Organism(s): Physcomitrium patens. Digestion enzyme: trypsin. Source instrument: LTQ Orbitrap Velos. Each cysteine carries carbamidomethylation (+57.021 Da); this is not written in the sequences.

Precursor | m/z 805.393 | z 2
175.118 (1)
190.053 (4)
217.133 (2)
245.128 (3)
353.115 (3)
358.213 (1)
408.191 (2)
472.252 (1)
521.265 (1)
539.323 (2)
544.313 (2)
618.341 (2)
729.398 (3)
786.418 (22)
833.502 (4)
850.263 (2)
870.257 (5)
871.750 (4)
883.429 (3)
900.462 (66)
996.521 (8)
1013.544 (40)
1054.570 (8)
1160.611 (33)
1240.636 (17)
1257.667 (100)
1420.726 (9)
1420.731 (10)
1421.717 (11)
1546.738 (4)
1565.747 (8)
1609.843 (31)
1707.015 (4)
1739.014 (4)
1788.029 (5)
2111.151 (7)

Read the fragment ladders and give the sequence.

Precursor neutral mass is 1608.771 Da (m/z 805.393, charge state 2+).

y series from the C-terminal end, starting value H2O + H+ (19.018):
y1 175.118: +156.100 = R
y? 544.313: +369.195 = residues not identified by this step
y? 729.398: +185.085 = tentatively A + N, or G + Q, order unknown
y? 786.418: +57.020 = G
y? 900.462: +114.044 = N
y? 1013.544: +113.082 = L/I
y? 1160.611: +147.067 = F
y? 1257.667: +97.056 = P
y? 1420.731: +163.064 = Y
Step from the final y ion to the whole peptide (MH+): 189.05 = M(+15.99) with the terminal +42.01

b series, reading in from the N-terminus, initial value a proton (1.007):
b1 190.053: +189.046 = M(+15.99) with the terminal +42.01
b2 353.115: +163.062 = Y

The steps fix [+42.0106]-M[+15.9949]YPFLNG[185.085 Da][369.195 Da]R, where a mass stands for residues that they leave open. Leu and Ile weigh the same, so both are written L.

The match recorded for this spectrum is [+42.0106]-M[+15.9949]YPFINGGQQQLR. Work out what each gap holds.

GQ accounts for the 185.085 gap (calc. 185.080).
QQL accounts for the 369.195 gap (calc. 369.201).
Peptide mass: 1608.772 Da (calculated).

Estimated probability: 0.99
Annotated peaks: y1 +R (175.118) | y4 +QQL (544.313) | y6 +GQ (729.398) | y7 +G (786.418) | y8 +N (900.462) | y9 +I (1013.544) | y10 +F (1160.611) | y11 +P (1257.667) | y12 +Y (1420.731) | b1 +[+42.0106]-M[+15.9949] (190.053) | b2 +Y (353.115) | y8-NH3 (883.429) | y9-NH3 (996.521) | y11-NH3 (1240.636) | PF-CO internal (217.133) | PF internal (245.128) | PFI internal (358.213) | YPF internal (408.191) | PFIN internal (472.252)